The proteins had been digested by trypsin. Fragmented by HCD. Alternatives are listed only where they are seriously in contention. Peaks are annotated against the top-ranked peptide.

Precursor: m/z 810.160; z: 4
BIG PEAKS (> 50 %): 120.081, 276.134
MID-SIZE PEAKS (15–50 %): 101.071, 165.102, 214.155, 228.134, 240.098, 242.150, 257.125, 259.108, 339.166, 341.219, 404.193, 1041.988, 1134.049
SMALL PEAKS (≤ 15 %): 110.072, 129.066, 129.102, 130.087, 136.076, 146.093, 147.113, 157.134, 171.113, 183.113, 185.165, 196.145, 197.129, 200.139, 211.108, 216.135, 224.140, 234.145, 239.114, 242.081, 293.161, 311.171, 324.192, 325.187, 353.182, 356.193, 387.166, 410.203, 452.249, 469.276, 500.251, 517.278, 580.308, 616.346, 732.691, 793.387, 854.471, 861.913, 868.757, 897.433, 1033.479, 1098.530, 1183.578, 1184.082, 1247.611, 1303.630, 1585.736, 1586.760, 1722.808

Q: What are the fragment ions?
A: imm Q at 101.07 | imm H at 110.07 | imm F at 120.08 | y1-H2O at 129.10 | y1-NH3 at 130.09 | imm Y at 136.08 | y1 at 147.11 | int VA at 171.11 | int VQ-CO at 200.14 | int QL-CO at 214.16 | y2-H2O at 216.14 | int VQ at 228.13 | y2 at 234.15 | int QL at 242.15 | int QQ at 257.13 | b2-NH3 at 259.11 | b2 at 276.13 | int QLV at 341.22 | int VQQ at 356.19 | b3-NH3 at 387.17 | b3 at 404.19 | int QQLV at 469.28 | b4-NH3 at 500.25 | b4 at 517.28 | b5 at 616.35 | y19+++ at 732.69 | y13++ at 793.39 | y7 at 854.47 | y14++ at 861.91 | y15++ at 897.43 | y18-NH3++ at 1033.48 | y18++ at 1041.99 | y19++ at 1098.53 | y20++ at 1134.05 | y21++ at 1183.58 | y21++ M+1 at 1184.08 | y22++ at 1247.61 | y14 at 1722.81

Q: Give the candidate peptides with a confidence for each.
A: {"FQQLVQQVALGTMAHC[+57.0215]QNLTDRLSTYSK": "99%"}